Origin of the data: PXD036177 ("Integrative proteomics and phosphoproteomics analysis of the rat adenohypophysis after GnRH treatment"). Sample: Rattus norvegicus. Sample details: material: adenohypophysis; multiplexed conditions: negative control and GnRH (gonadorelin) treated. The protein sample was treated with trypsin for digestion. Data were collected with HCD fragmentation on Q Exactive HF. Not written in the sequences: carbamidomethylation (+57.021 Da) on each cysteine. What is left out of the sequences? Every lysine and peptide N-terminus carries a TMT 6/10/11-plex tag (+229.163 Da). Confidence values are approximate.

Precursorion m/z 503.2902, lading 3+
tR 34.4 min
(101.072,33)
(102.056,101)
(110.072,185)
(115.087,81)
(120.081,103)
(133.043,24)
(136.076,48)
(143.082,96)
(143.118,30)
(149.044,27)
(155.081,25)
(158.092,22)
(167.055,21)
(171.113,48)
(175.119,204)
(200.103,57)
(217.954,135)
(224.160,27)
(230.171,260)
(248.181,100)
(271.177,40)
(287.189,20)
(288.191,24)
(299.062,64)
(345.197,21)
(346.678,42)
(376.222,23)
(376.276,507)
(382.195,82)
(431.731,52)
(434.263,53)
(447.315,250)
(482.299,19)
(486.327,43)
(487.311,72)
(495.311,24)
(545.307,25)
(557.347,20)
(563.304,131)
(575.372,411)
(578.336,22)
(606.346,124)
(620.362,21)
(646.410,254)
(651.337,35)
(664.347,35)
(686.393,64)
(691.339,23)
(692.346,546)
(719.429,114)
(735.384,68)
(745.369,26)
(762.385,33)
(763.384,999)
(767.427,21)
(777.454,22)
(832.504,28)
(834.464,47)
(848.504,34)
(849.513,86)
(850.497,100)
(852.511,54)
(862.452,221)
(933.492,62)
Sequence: GFEEAVAAGAK
ID confidence: 99%
Molecular formula: C62[13C]8H112N14[15N]2O20
Precursor error: +2.6 ppm
Intensity explained: 69%
Bonds covered: 9 of 10
Source protein: Hydroxymethylglutaryl-CoA lyase, mitochondrial (Hmgcl, P97519)
Precursor neutral mass: 1506.849 Da
Residues the ladder does not order: A8-G9
Peaks accounted for:
| m/z | ion |
|---|---|
| 376.276 | y1 |
| 447.315 | y2 |
| 224.160 | y2++ |
| 575.372 | y4 |
| 288.191 | y4++ |
| 646.410 | y5 |
| 287.189 | b1 |
| 434.263 | b2 |
| 563.304 | b3 |
| 692.346 | b4 |
| 763.384 | b5 |
| 862.452 | b6 |
| 933.492 | b7 |
| 486.327 | y3-H2O |
| 487.311 | y3-NH3 |
| 745.369 | b5-H2O |
| 664.347 | a4 |
| 735.384 | a5 |
| 834.464 | a6 |
| 115.087 | AA-CO internal |
| 143.082 | AA internal |
| 143.118 | AV-CO internal |
| 171.113 | AV internal |
| 200.103 | AAG internal |
| 102.056 | imm(E) |
| 120.081 | imm(F) |
| 230.171 | intact tag |